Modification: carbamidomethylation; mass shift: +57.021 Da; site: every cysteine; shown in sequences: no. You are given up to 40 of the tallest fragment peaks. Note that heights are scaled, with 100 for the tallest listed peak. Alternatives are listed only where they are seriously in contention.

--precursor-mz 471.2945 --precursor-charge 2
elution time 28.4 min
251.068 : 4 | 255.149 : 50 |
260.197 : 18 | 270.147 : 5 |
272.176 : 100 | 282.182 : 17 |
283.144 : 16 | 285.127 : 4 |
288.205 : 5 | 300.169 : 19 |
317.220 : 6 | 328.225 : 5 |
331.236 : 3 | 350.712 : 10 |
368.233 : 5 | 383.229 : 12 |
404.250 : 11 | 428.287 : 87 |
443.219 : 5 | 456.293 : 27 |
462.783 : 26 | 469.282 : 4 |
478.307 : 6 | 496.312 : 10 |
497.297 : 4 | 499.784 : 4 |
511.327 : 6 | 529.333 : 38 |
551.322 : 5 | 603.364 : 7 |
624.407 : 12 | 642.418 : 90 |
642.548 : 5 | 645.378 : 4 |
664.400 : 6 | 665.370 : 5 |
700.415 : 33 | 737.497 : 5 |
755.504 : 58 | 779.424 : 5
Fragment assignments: y2 at 260.197; y3 at 331.236; y4 at 428.287; y5 at 529.333; y6 at 642.418; y7 at 755.504; b2 at 300.169; y5-H2O at 511.327; y6-H2O at 624.407; y7-H2O at 737.497; a2 at 272.176; precursor-NH3++ at 462.783; int TPA at 270.147; int PAL at 282.182; int LLT at 328.225; int LTPA at 383.229
Possible sequences:
1) WLLTPALK (99%)
PTMs: none
Molecular formula: C47H76N10O10
Theoretical neutral mass: 940.5746 Da
Mass error: -0.2 ppm
Bonds covered: 6 of 7
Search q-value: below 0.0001
Residues the ladder does not order: L7-K8

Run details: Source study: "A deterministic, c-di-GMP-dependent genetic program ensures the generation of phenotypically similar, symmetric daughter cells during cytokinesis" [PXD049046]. The analysed material came from Myxococcus xanthus. Recorded for this sample: material: cells; treatment: biotin 100 µM and cephalexin 35 µg/ml; time: 4 h; medium: 1% CTT liquid medium; extract: streptavidin enrichment of biotinylated proteins, on-bead tryptic digest. Protein digestion was performed with trypsin. Acquisition: HCD on Orbitrap Exploris 480.